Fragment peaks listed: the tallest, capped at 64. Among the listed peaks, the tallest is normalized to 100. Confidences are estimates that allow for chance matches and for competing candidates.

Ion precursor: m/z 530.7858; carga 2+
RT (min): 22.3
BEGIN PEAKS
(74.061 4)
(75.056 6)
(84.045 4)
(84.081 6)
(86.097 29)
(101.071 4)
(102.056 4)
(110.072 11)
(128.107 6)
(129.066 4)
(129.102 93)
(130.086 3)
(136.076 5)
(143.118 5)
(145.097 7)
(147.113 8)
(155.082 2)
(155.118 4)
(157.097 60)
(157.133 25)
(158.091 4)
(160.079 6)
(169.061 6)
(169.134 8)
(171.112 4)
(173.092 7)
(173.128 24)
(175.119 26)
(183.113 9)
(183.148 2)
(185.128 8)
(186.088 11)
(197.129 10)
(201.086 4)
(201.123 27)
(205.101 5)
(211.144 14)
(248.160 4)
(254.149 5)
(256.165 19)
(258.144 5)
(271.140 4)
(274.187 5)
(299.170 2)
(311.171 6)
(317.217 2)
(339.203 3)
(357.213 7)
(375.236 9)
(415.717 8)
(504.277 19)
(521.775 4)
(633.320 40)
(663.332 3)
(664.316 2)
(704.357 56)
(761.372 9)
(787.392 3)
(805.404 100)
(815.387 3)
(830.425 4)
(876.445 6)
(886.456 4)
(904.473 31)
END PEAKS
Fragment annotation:
- 74.061: imm. T
- 84.045: imm. E-H2O
- 102.056: imm. E
- 129.102: a2+
- 145.097: TA-CO internal
- 155.082: TA-H2O internal
- 157.097: b2+
- 158.091: y1-NH3+
- 173.092: TA internal
- 173.128: VT-CO internal
- 175.119: y1+
- 183.113: VT-H2O internal
- 201.086: AE internal
- 201.123: VT internal
- 256.165: b3+
- 274.187: y2+
- 339.203: b4-H2O+
- 357.213: b4+
- 375.236: y3+
- 504.277: y4+
- 521.775: prec-H2O++
- 633.320: y5+
- 704.357: y6+
- 805.404: y7+
- 886.456: b9+
- 904.473: y8+
What it could be:
1. GVVTAEETVR (confidence 0.99)
PTMs: none
Formula: C44H77N13O17
Monoisotopic mass: 1059.5560 Da
Backbone bonds with an ion: 8 of 9
Measured neutral mass: 1059.557 Da
Order not shown by the fragments: G1-V2

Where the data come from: Sample: Myxococcus xanthus DK 1622. The sample: strain: DK1622 derivative. Peptides were produced with trypsin as the protease. Mass spectrometer: Q Exactive.